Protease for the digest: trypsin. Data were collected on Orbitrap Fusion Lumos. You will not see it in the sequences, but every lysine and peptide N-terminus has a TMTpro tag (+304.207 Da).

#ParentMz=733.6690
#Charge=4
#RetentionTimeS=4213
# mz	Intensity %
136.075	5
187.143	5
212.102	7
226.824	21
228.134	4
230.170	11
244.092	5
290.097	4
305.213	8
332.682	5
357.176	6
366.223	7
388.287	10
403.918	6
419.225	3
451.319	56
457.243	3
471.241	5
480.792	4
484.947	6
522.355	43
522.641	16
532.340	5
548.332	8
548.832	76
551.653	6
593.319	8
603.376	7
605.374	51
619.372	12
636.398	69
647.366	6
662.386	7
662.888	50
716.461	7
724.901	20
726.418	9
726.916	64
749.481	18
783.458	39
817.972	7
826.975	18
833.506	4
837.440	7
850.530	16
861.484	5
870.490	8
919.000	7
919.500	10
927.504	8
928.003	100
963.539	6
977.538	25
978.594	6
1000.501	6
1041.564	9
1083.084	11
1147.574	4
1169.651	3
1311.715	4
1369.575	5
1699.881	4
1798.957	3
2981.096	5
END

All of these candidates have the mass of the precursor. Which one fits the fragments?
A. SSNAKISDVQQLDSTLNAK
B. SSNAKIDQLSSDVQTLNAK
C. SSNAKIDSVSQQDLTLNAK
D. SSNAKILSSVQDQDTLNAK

(B)

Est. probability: 99%
Peak identities: int VQ = 228.134, int DQ = 244.092, int SSD = 290.097, whole tag = 305.213, int IDQ = 357.176, y1 = 451.319, y6-H2O(2+) = 480.792, y2 = 522.355, b5(2+) = 548.832, b3 = 593.319, b6(2+) = 605.374, y3-NH3 = 619.372, y3 = 636.398, b7(2+) = 662.888, b8(2+) = 726.916, y4 = 749.481, b9(2+) = 783.458, b10-H2O(2+) = 817.972, b10(2+) = 826.975, y5-NH3 = 833.506, y5 = 850.530, b11-H2O(2+) = 861.484, b11(2+) = 870.490, b12-H2O(2+) = 919.000, b12-H2O(2+) isotope = 919.500, b12(2+) = 928.003, b13(2+) = 977.538, y6 = 978.594, b14(2+) = 1041.564, b15-H2O(2+) = 1083.084